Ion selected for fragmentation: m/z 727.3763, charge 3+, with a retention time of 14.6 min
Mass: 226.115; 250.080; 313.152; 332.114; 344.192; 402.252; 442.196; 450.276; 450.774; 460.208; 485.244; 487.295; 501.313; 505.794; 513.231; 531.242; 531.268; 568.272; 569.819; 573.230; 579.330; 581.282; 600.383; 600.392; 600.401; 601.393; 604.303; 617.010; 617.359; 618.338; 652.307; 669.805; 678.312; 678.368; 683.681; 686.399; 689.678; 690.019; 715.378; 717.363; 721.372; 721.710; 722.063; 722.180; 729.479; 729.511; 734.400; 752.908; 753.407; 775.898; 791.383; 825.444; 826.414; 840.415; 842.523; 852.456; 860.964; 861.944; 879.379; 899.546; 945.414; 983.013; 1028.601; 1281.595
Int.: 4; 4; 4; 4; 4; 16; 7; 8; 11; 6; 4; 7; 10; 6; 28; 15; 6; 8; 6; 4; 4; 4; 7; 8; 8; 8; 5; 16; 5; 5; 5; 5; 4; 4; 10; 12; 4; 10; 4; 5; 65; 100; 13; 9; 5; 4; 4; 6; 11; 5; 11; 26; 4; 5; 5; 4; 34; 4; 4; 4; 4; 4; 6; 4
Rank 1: ESDKAFMSKQEGNKVVNRL 99%
Modifications: none
Calculated monoisotopic mass: 2179.1056 Da
Precursor mass error: +0.7 ppm
Bond coverage: 11 of 18
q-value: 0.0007
Labelled peaks:
332.114 b3
344.192 internal SKQ
402.252 y3
442.196 b4-H2O
450.276 y8++
460.208 b4
501.313 y4
505.794 y9-H2O++
513.231 b5-H2O
531.242 b5
569.819 y10-H2O++
600.383 y5
617.010 y16+++
669.805 b12++
678.312 b6
686.399 y12++
721.372 parent-H2O+++
721.710 parent-NH3+++
825.444 y14++
840.415 b15++
842.523 y7
852.456 y15-NH3++
860.964 y15++
899.546 y8
1028.601 y9
1281.595 b11

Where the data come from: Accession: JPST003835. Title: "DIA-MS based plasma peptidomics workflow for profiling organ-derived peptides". Organism: Mus musculus. Sample details: material: plasma; extract: endogenous peptide extract. No digest: the peptides were measured without adding a protease. Acquisition was done on timsTOF HT.